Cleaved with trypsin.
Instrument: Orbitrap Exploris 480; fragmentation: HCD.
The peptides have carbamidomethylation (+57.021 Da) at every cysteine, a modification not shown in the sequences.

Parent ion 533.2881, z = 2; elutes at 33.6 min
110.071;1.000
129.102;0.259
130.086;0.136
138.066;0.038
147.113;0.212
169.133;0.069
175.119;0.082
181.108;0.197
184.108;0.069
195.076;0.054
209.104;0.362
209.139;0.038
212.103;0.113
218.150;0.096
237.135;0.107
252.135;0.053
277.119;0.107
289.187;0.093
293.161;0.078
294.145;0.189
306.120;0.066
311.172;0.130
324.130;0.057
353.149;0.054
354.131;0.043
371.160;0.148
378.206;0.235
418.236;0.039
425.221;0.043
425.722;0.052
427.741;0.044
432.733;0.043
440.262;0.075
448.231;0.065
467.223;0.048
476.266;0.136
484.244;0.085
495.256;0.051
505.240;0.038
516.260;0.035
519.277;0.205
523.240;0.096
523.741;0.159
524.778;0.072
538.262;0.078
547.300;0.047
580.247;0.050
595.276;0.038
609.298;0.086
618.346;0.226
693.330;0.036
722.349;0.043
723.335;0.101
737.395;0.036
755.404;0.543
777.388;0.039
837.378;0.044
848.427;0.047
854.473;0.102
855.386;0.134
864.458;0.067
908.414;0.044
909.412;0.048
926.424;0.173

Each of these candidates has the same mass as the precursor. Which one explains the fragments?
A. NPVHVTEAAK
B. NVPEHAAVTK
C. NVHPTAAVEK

A - NPVHVTEAAK. b and y ions matched: 16 for A, 5 for B and 4 for C.

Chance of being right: 99%
Explained peaks:
110.071 → imm(H)
129.102 → y1-H2O+
130.086 → y1-NH3+
147.113 → y1+
184.108 → a2+
195.076 → b2-NH3+
209.139 → VH-CO internal
212.103 → b2+
218.150 → y2+
237.135 → VH internal
289.187 → y3+
293.161 → b3-H2O+
294.145 → b3-NH3+
311.172 → b3+
378.206 → y7++
427.741 → y8++
448.231 → b4+
467.223 → HVTE internal
476.266 → y9++
519.277 → y5+
524.778 → parent-NH3++
547.300 → b5+
618.346 → y6+
737.395 → y7-H2O+
755.404 → y7+
777.388 → b7+
848.427 → b8+
854.473 → y8+